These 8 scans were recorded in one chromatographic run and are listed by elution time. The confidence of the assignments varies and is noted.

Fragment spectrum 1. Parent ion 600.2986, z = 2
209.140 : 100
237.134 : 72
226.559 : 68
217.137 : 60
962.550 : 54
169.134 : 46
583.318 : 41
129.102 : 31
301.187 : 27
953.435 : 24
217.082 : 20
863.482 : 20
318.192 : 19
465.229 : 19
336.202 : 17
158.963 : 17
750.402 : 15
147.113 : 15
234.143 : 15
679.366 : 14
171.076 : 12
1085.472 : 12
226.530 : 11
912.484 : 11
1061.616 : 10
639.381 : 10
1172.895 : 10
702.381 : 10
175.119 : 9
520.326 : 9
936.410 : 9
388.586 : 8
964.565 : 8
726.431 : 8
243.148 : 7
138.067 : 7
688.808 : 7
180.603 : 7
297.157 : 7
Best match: unknown
Neutral mass: 1198.583 Da
Several fragments fit a peptide of similar m/z: HVVLATIGSSSK, 2+, precursor 599.84. Ions: y1 147.113, y2 234.143, b2 237.134, b3 336.202, y5 465.229, b5 520.326, y7 679.366, y8 750.402, y9 863.482, y10 962.550, y11 1061.616

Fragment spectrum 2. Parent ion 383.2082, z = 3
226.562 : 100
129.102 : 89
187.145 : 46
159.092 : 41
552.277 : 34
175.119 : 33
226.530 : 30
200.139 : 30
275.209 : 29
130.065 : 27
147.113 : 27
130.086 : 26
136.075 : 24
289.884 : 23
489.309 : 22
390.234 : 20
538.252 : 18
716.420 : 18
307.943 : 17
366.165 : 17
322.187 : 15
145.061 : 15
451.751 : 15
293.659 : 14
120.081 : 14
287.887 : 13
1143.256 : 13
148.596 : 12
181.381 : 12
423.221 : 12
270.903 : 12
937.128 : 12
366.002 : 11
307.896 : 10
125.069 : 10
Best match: SGTWNLVDKK (almost certain, 98%)
Modifications: none
Calculated mass: 1146.6033 Da
Share of listed intensity explained: 35%
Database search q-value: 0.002
Neutral mass: 1146.603 Da
Residues the ladder does not order: S1-G2, N5-L6
Labelled peaks:
226.562 : 100 [unassigned]
129.102 : 89 [y1-H2O]
187.145 : 46 [unassigned]
159.092 : 41 [Imm-W]
552.277 : 34 [unassigned]
175.119 : 33 [unassigned]
226.530 : 30 [unassigned]
200.139 : 30 [unassigned]
275.209 : 29 [y2]
130.065 : 27 [unassigned]
147.113 : 27 [y1]
130.086 : 26 [y1-NH3]
136.075 : 24 [unassigned]
289.884 : 23 [unassigned]
489.309 : 22 [y4]
390.234 : 20 [y3]
538.252 : 18 [unassigned]
716.420 : 18 [y6]
307.943 : 17 [unassigned]
366.165 : 17 [unassigned]
322.187 : 15 [unassigned]
145.061 : 15 [b2]
451.751 : 15 [y7++]
293.659 : 14 [unassigned]
120.081 : 14 [unassigned]
287.887 : 13 [unassigned]
1143.256 : 13 [unassigned]
148.596 : 12 [unassigned]
181.381 : 12 [unassigned]
423.221 : 12 [unassigned]
270.903 : 12 [unassigned]
937.128 : 12 [unassigned]
366.002 : 11 [unassigned]
307.896 : 10 [unassigned]
125.069 : 10 [unassigned]

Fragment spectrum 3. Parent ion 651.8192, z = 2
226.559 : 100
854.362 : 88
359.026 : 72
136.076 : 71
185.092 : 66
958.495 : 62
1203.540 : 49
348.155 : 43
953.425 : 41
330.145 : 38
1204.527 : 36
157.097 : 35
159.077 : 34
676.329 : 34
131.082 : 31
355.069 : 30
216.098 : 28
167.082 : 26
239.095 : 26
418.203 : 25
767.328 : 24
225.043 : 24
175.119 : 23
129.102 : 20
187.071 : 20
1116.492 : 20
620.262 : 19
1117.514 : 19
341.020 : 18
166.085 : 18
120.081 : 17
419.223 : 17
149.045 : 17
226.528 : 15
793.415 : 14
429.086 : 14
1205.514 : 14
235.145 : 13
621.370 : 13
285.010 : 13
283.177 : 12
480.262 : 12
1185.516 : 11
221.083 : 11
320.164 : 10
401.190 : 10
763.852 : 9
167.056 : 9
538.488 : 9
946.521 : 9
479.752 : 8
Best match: SAGEPGKPGAIGDF (about even, 60%)
Neutral mass: 1301.624 Da
Labelled peaks:
226.559 : 100 [unassigned]
854.362 : 88 [unassigned]
359.026 : 72 [unassigned]
136.076 : 71 [unassigned]
185.092 : 66 [unassigned]
958.495 : 62 [y10]
1203.540 : 49 [unassigned]
348.155 : 43 [unassigned]
953.425 : 41 [unassigned]
330.145 : 38 [unassigned]
1204.527 : 36 [unassigned]
157.097 : 35 [unassigned]
159.077 : 34 [b2]
676.329 : 34 [y7]
131.082 : 31 [a2]
355.069 : 30 [unassigned]
216.098 : 28 [b3]
167.082 : 26 [unassigned]
239.095 : 26 [unassigned]
418.203 : 25 [b10-NH3++]
767.328 : 24 [unassigned]
225.043 : 24 [unassigned]
175.119 : 23 [unassigned]
129.102 : 20 [unassigned]
187.071 : 20 [unassigned]
1116.492 : 20 [unassigned]
620.262 : 19 [unassigned]
1117.514 : 19 [unassigned]
341.020 : 18 [unassigned]
166.085 : 18 [y1]
120.081 : 17 [Imm-F]
419.223 : 17 [unassigned]
149.045 : 17 [unassigned]
226.528 : 15 [unassigned]
793.415 : 14 [unassigned]
429.086 : 14 [unassigned]
1205.514 : 14 [unassigned]
235.145 : 13 [unassigned]
621.370 : 13 [unassigned]
285.010 : 13 [unassigned]
283.177 : 12 [unassigned]
480.262 : 12 [unassigned]
1185.516 : 11 [unassigned]
221.083 : 11 [unassigned]
320.164 : 10 [unassigned]
401.190 : 10 [unassigned]
763.852 : 9 [unassigned]
167.056 : 9 [unassigned]
538.488 : 9 [unassigned]
946.521 : 9 [unassigned]
479.752 : 8 [y10++]

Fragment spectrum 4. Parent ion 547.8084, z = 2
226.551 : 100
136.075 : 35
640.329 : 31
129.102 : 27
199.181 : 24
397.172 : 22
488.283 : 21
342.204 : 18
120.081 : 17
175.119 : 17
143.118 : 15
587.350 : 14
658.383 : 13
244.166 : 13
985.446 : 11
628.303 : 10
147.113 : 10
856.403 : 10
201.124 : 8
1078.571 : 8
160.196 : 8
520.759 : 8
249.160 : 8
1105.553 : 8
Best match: LLDLPPSDPK (highly likely, 85%)
Modifications: none
Calculated mass: 1093.6019 Da
Share of listed intensity explained: 32%
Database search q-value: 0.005
Neutral mass: 1093.602 Da
Residues the ladder does not order: L1-D3, P5-D8
Labelled peaks:
226.551 : 100 [unassigned]
136.075 : 35 [unassigned]
640.329 : 31 [y6]
129.102 : 27 [y1-H2O]
199.181 : 24 [a2]
397.172 : 22 [int. PPSD]
488.283 : 21 [unassigned]
342.204 : 18 [b3]
120.081 : 17 [unassigned]
175.119 : 17 [unassigned]
143.118 : 15 [unassigned]
587.350 : 14 [unassigned]
658.383 : 13 [unassigned]
244.166 : 13 [y2]
985.446 : 11 [unassigned]
628.303 : 10 [unassigned]
147.113 : 10 [y1]
856.403 : 10 [unassigned]
201.124 : 8 [unassigned]
1078.571 : 8 [unassigned]
160.196 : 8 [unassigned]
520.759 : 8 [unassigned]
249.160 : 8 [unassigned]
1105.553 : 8 [unassigned]

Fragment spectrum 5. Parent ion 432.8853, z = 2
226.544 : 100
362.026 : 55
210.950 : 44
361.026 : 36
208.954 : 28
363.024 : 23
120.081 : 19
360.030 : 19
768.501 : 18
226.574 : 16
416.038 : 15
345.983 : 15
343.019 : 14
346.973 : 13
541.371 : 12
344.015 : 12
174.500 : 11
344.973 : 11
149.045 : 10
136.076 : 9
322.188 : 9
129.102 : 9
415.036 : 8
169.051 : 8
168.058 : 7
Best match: no confident match
Neutral mass: 863.756 Da

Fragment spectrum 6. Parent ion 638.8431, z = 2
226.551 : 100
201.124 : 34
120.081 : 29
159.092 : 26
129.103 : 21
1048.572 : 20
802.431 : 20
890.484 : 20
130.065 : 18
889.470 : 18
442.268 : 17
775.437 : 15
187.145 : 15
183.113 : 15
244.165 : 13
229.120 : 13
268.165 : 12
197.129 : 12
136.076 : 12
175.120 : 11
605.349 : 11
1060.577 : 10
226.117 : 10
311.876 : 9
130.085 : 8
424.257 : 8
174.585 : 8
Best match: none found
Neutral mass: 1275.672 Da

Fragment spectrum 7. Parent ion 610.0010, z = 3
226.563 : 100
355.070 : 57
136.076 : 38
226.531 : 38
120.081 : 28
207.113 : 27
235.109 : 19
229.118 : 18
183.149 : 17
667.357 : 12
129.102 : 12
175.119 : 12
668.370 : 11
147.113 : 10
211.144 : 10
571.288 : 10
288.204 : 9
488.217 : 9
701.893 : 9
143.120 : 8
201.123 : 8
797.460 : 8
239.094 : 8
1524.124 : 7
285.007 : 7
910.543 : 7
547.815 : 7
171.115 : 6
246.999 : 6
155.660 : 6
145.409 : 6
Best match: not identified
Neutral mass: 1826.981 Da

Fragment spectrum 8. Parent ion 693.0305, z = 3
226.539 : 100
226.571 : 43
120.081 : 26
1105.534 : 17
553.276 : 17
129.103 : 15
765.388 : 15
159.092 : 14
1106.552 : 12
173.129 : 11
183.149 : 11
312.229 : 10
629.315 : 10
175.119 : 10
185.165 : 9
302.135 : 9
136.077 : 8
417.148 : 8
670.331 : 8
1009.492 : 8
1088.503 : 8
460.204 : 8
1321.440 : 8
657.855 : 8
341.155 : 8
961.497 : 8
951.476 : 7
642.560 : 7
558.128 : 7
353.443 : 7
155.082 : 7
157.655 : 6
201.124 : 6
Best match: no confident match
Neutral mass: 2076.070 Da

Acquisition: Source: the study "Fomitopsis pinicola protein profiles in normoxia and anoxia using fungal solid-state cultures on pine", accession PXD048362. Source organism: Fomitopsis pinicola. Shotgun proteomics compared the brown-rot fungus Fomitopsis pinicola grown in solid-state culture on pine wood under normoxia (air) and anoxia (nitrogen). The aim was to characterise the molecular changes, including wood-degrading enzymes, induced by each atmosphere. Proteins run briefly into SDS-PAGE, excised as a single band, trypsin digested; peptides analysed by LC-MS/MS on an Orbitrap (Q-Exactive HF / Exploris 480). The enzyme used for digestion was trypsin. Instrument | Orbitrap Exploris 480.